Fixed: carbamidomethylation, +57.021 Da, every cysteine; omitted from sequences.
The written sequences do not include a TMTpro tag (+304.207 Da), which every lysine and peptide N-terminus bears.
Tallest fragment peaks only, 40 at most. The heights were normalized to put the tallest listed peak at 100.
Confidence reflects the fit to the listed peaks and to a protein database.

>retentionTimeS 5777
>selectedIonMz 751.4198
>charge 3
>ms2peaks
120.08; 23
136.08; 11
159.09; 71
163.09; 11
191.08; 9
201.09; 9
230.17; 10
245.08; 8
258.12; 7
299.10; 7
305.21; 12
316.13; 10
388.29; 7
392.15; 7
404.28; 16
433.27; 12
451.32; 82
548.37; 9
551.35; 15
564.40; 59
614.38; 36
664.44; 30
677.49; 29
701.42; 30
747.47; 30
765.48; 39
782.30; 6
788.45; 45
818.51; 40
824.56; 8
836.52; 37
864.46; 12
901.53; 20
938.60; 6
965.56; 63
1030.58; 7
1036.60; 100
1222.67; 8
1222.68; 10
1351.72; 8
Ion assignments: imm F at 120.08; imm Y at 136.08; imm W at 159.09; AE internal at 201.09; AW internal at 258.12; cleaved tag at 305.21; WE internal at 316.13; b1 at 404.28; y1 at 451.32; b2 at 551.35; y2 at 614.38; b3 at 664.44; y3 at 701.42; b4-H2O at 747.47; b4 at 765.48; y4 at 788.45; b5-H2O at 818.51; b5 at 836.52; y5 at 901.53; b6 at 965.56; y6 at 1030.58; b7 at 1036.60; b8 at 1222.68; b9 at 1351.72
Sequences that fit:
1) VFLTAEAWELSSYK | high, 99%
PTMs: only the fixed ones; Calculated mass: 2251.2386 Da; Matched intensity: 78%; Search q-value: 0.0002; From protein: Sorting nexin 7 (Snx7, F7EXP7); Species: Rattus norvegicus; Precursor neutral mass: 2251.238 Da; Order taken from the database: none

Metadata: This one is from Rattus norvegicus. Conditions of this sample: material: hippocampus; time: young adult (8 weeks old at start); tmt mix: ethanol gavage and water gavage rats; fraction: 14. The protein sample was treated with trypsin for digestion. The peptides were measured on Q Exactive HF.